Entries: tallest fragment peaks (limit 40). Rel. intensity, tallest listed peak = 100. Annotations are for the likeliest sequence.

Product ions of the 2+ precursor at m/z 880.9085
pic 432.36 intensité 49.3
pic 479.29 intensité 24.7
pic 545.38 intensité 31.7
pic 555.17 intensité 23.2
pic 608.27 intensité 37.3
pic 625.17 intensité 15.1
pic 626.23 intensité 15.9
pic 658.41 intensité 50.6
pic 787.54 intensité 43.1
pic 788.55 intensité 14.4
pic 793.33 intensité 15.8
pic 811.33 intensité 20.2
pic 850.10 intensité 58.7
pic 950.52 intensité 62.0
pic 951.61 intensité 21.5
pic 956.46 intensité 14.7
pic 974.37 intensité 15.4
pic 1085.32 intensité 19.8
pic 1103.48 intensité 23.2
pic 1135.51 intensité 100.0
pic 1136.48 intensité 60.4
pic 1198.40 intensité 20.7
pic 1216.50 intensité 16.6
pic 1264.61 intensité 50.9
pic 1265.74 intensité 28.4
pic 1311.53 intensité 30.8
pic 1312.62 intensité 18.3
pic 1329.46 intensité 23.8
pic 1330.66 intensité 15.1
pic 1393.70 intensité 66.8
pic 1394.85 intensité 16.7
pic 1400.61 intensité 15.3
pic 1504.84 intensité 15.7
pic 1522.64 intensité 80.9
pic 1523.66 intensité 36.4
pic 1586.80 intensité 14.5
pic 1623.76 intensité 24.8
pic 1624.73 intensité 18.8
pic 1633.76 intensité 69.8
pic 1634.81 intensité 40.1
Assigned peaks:
432.36  y4
545.38  y5 +I
658.41  y6 +L
787.54  y7 +E
950.52  y8 +Y
1135.51  y10 +GQ
1264.61  y11 +E
1393.70  y12 +E
1522.64  y13 +E
1623.76  y14 +T
626.23  b5
811.33  b7 +GQ
974.37  b8 +Y
1103.48  b9 +E
1216.50  b10 +L
1329.46  b11 +I
1400.61  b12 +A
1586.80  b14 +GE
479.29  b4-H2O
608.27  b5-H2O
793.33  b7-H2O
956.46  b8-H2O
1311.53  b11-H2O
788.55  y7 13C
951.61  y8 13C
1136.48  y10 13C
1265.74  y11 13C
1330.66  b11 13C
1394.85  y12 13C
1523.66  y13 13C
1624.73  y14 13C
Call: HTEEEGQYELIAGER (99%)
Modifications: none | Elemental formula: C74H113N21O29 | Monoisotopic mass: 1759.8013 Da | Precursor mass error: +0.6 ppm | Cleavages seen: 12 of 14 | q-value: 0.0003 | From protein: Nucleoid occlusion protein (noc, P37524)

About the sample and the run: The origin of the sample is Bacillus subtilis subsp. subtilis str. 168. Sample conditions: strain: 168; material: cells; medium: LB; extract: anti-FLAG affinity pull-down, in-gel tryptic digest. Enzymatic digestion was performed using trypsin. The peptides were measured on Q Exactive Plus. Fragment masses are of low resolution, good to about 0.5 m/z.